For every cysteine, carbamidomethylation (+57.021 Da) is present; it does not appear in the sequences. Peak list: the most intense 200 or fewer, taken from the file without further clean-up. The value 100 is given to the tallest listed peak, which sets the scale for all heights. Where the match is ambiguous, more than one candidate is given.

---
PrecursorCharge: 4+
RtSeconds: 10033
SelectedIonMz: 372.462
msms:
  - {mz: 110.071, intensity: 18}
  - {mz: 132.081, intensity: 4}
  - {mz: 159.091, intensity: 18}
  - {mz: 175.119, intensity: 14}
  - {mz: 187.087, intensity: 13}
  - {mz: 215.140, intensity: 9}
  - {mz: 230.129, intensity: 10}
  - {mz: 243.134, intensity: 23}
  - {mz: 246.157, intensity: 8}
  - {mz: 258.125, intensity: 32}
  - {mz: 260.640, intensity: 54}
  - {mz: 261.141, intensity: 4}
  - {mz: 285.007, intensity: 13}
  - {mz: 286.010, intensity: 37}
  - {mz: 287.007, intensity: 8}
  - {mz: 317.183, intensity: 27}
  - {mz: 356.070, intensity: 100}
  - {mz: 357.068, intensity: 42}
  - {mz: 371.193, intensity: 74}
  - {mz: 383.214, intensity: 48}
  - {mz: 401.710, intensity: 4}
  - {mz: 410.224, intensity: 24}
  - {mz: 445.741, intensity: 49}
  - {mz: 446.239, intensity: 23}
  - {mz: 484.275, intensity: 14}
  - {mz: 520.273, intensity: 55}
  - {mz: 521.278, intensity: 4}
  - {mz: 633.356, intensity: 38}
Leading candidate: IEQLLAWLHHAR, 0.99
Matched intensity: 72% | Bonds covered: 9 of 11 | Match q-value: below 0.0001 | Protein: Thiamine triphosphatase (ygiF, Q88CJ4) | Protein positions: 391-402 | Taxon: Pseudomonas putida
Assigned peaks:
175.119 → y1
246.157 → y2
383.214 → y3
520.273 → y4
260.640 → y4^2
633.356 → y5
317.183 → y5^2
410.224 → y6^2
445.741 → y7^2
243.134 → b2
484.275 → b4
401.710 → y6-NH3^2
215.140 → a2
230.129 → int(AW-CO)
258.125 → int(AW)
371.193 → int(EQL)
110.071 → imm H
159.091 → imm W
261.141 → y4^2 iso1
446.239 → y7^2 iso1
521.278 → y4 iso1

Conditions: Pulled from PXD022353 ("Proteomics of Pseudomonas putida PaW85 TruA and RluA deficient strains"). Taxonomy: Pseudomonas putida KT2440. Recorded for this sample: strain: PaW85 (KT2440 isogenic); material: whole cells; genotype: truA deletion; medium: M9 glucose + casamino acids; time: mid-log phase. Proteins were digested with trypsin. These spectra were measured on LTQ Orbitrap XL.